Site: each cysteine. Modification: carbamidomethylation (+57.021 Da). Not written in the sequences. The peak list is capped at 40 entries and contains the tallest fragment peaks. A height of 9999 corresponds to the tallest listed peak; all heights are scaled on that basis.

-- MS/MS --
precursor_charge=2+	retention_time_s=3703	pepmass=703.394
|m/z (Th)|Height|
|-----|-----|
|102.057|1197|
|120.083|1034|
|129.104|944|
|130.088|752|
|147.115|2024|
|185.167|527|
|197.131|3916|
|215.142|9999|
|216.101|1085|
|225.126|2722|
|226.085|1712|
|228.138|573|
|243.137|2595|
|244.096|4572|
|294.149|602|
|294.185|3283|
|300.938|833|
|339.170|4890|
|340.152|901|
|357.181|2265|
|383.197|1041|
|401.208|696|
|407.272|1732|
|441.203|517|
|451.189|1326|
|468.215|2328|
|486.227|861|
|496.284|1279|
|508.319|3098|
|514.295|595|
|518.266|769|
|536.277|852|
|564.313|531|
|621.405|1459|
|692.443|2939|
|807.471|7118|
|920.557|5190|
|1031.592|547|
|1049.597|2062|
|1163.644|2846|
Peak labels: y1+ at 147.115, y2+ at 294.185, y3+ at 407.272, y4+ at 508.319, y5+ at 621.405, y6+ at 692.443, y7+ at 807.471, y8+ at 920.557, y9+ at 1049.597, y10+ at 1163.644, b2+ at 243.137, b3+ at 357.181, b4+ at 486.227, y1-H2O+ at 129.104, y1-NH3+ at 130.088, y9-H2O+ at 1031.592, b2-H2O+ at 225.126, b3-H2O+ at 339.170, b3-NH3+ at 340.152, b4-H2O+ at 468.215, a1+ at 102.057, a2+ at 215.142, int NE-CO at 216.101, int NE-H2O at 226.085, int LN at 228.138, int NE at 244.096, int DALT at 401.208, immonium F at 120.083
Rank 1: ELNELDALTLFK
Estimated probability: 99%
PTMs: none
Elemental formula: C64H104N14O21
Calculated monoisotopic mass: 1404.7500 Da
Matched intensity: 85%
Protein: isochorismate synthase (RAK27_10685, A0AAW9JWX6)
Residues: 29-40
Species: Carnobacterium maltaromaticum
Order taken from the database: E1-L2

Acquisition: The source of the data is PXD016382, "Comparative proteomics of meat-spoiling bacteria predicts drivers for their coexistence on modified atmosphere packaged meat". Conditions of this sample: material: bacterial cells; medium: meat simulation medium; time: exponential growth phase. Protein cleavage by trypsin. Instrument used: Q Exactive HF-X. Fragmentation used: HCD.